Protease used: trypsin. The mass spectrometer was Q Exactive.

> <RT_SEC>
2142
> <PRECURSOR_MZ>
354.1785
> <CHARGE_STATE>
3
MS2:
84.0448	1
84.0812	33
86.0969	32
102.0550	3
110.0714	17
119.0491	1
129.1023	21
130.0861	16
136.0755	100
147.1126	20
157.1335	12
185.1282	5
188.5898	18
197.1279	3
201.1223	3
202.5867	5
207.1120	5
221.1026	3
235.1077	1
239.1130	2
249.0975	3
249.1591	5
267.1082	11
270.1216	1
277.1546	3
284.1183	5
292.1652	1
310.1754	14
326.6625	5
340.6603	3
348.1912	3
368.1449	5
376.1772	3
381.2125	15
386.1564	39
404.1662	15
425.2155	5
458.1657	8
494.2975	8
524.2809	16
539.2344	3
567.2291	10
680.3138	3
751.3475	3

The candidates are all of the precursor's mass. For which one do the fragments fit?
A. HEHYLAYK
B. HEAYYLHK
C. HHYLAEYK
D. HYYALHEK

Option: A; peptide: HEHYLAYK.

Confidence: almost certain
Peak identities: {"84.04": "imm. E-H2O", "84.08": "imm. K-NH3", "86.10": "imm. L/I", "102.06": "imm. E", "110.07": "imm. H", "129.10": "y1-H2O", "130.09": "y1-NH3", "136.08": "imm. Y", "147.11": "y1", "157.13": "int. LA-CO", "185.13": "int. LA", "202.59": "b3++", "207.11": "int. AY-CO", "235.11": "int. AY", "239.11": "a2", "249.10": "b2-H2O", "249.16": "int. YL-CO", "267.11": "b2", "277.15": "int. YL", "284.12": "b4++", "292.17": "y2-H2O", "310.18": "y2", "340.66": "b5++", "348.19": "int. YLA", "376.18": "b6++", "381.21": "y3", "386.16": "b3-H2O", "404.17": "b3", "494.30": "y4", "539.23": "a4", "567.23": "b4", "680.31": "b5", "751.35": "b6"}